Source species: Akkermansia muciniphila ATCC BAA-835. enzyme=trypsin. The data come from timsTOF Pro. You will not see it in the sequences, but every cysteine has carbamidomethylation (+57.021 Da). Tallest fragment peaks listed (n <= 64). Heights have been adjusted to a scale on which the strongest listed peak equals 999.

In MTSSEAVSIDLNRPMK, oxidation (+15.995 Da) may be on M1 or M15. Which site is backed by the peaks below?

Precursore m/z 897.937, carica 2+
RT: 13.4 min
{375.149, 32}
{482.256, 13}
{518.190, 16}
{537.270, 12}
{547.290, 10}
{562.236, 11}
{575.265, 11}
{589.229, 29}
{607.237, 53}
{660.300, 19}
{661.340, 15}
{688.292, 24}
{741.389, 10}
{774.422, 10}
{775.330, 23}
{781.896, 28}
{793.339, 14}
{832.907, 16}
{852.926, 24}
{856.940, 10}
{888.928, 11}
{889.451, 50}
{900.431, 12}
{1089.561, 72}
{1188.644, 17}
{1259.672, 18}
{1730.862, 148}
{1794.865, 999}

Take b6 at 607.237, y7 at 889.451 and y9 at 1089.561: this evidence fits M15 and not M1. Site = M15; peptide = MTSSEAVSIDLNRPM(+15.99)K.

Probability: 99%
Ion assignments: 1794.865 = p | 1089.561 = y9 | 607.237 = b6 | 889.451 = y7 | 375.149 = int. SSEA | 589.229 = b6-H2O | 781.896 = y14^2 | 688.292 = b7-H2O | 775.330 = b8-H2O | 1259.672 = y11 | 1188.644 = y10 | 518.190 = b5-H2O | 661.340 = y5 | 793.339 = b8 | 888.928 = p-H2O^2 | 774.422 = y6